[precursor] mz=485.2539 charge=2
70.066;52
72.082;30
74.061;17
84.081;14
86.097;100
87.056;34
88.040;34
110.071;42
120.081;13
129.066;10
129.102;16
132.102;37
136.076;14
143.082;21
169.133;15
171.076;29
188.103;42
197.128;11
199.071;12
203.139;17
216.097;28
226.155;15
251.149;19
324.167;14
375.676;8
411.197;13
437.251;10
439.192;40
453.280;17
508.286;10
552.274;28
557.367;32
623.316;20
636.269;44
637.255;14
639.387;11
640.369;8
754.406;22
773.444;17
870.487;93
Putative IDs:
  NTDSVHLAL, 99%
Modified residues: none; Calculated mass: 968.4927 Da; Error: +0.6 ppm; Share of listed intensity explained: 59%; From protein: RNA-binding protein 34 (RBM34, P42696)
Fragment matches: 132.102 [y1], 203.139 [y2], 453.280 [y4], 639.387 [y6], 754.406 [y7], 216.097 [b2], 199.071 [b2-NH3], 636.269 [b6-H2O], 637.255 [b6-NH3], 375.676 [b7-NH3++], 411.197 [b8-NH3++], 87.056 [a1], 188.103 [a2], 251.149 [internal-HL], 324.167 [internal-SVH], 437.251 [internal-SVHL], 439.192 [internal-DSVH], 72.082 [immonium V], 74.061 [immonium T], 86.097 [immonium L/I], 88.040 [immonium D], 110.071 [immonium H]

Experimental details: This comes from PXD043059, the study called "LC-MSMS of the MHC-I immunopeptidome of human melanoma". The material is from Homo sapiens. Sample conditions: extract: MHC class I immunoprecipitated peptides. Measurement was carried out with no protease digestion. The instrument used was orbitrap.